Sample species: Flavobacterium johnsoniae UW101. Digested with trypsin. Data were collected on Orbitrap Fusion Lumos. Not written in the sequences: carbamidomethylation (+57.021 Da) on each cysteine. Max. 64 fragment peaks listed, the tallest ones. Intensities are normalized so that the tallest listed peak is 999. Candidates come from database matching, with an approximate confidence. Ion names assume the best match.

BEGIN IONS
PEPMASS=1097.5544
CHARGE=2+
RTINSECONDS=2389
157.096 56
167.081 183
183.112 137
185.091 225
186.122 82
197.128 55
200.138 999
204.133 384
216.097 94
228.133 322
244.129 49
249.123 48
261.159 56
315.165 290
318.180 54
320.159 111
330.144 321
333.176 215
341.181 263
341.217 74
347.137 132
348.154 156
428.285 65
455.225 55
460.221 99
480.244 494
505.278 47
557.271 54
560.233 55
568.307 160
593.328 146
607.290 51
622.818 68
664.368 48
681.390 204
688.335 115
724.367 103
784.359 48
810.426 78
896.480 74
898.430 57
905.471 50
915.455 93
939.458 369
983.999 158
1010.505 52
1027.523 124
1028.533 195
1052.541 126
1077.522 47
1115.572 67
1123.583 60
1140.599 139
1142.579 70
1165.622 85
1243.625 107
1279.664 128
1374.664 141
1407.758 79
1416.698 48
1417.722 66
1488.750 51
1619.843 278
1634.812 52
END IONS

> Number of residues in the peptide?
Residues: 19.

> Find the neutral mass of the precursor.
With 1.00728 as the proton mass, (m/z − 1.00728) × 2 = 2193.094 Da.

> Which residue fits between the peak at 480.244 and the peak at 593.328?
Observed 113.084, residue mass 113.084, matched to leucine or isoleucine (L/I).

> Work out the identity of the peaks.
204.133 (y2 +GK), 333.176 (y3 +E), 480.244 (y4 +F), 593.328 (y5 +I), 724.367 (y6 +M), 939.458 (y8 +SQ), 1052.541 (y9 +I), 1165.622 (y10 +L), 1279.664 (y11 +N), 1407.758 (y12 +K), 1619.843 (y14 +PD), 810.426 (y14 2+), 983.999 (y17 2+ +PSY), 228.133 (b2 +NI), 915.455 (b8), 1142.579 (b10 +NL), 186.122 (y2-H2O), 315.165 (y3-H2O), 557.271 (b5-H2O), 898.430 (b8-NH3), 200.138 (a2), 157.096 (PS-CO internal), 167.081 (PS-H2O internal), 185.091 (PS internal), 216.097 (SQ internal), 244.129 (DK internal), 261.159 (IF internal), 330.144 (PSY-H2O internal), 341.181 (PDK internal), 341.217 (NLI internal), 347.137 (SQM internal), 348.154 (PSY internal), 455.225 (PDKN internal), 460.221 (ISQM internal), 560.233 (PSYPD internal), 568.307 (PDKNL internal), 681.390 (PDKNLI internal)

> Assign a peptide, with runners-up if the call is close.
1) NIPSYPDKNLISQMIFEGK: high, 99%